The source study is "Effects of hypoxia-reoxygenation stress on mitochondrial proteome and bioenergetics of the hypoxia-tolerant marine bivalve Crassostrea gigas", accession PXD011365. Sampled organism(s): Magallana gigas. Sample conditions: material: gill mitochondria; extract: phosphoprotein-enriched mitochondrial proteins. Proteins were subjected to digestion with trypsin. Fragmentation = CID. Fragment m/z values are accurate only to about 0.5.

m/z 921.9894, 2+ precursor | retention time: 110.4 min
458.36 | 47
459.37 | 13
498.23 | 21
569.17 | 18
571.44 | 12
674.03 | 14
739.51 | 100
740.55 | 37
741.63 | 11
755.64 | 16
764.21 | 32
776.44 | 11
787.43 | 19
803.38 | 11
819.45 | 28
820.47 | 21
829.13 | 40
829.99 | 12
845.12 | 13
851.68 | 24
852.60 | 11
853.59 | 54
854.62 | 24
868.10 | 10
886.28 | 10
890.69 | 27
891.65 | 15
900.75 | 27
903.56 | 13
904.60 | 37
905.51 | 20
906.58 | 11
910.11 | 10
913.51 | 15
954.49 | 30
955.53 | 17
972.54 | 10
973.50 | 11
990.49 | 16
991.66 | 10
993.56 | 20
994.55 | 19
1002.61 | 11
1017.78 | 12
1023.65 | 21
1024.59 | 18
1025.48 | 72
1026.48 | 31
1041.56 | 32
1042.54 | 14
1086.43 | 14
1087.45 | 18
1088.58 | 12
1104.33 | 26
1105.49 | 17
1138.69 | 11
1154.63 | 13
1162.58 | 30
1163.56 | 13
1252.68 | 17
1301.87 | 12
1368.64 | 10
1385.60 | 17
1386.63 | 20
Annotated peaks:
| m/z | ion |
|---|---|
| 458.36 | y4 |
| 459.37 | y4 13C |
| 571.44 | y5 |
| 739.51 | y7 |
| 740.55 | y7 13C |
| 755.64 | y14(2+) |
| 803.38 | b7-NH3 |
| 829.13 | y15(2+) |
| 853.59 | y8 |
| 854.62 | y8 13C |
| 972.54 | b9-H2O |
| 973.50 | b9-NH3 |
| 990.49 | b9 |
| 991.66 | b9 13C |
| 1023.65 | y10 |
| 1086.43 | b10-H2O |
| 1087.45 | b10-NH3 |
| 1088.58 | b10-NH3 13C |
| 1138.69 | y11 |
| 1252.68 | y12 |
| 1368.64 | b13-NH3 |
| 1385.60 | b13 |
Hits:
1. SVFQENDGLNPAIAIVR | 99%
Mods: none
Formula: C81H131N23O26
Calculated monoisotopic mass: 1841.9636 Da
Precursor error: +0.4 ppm
Explained intensity: 38%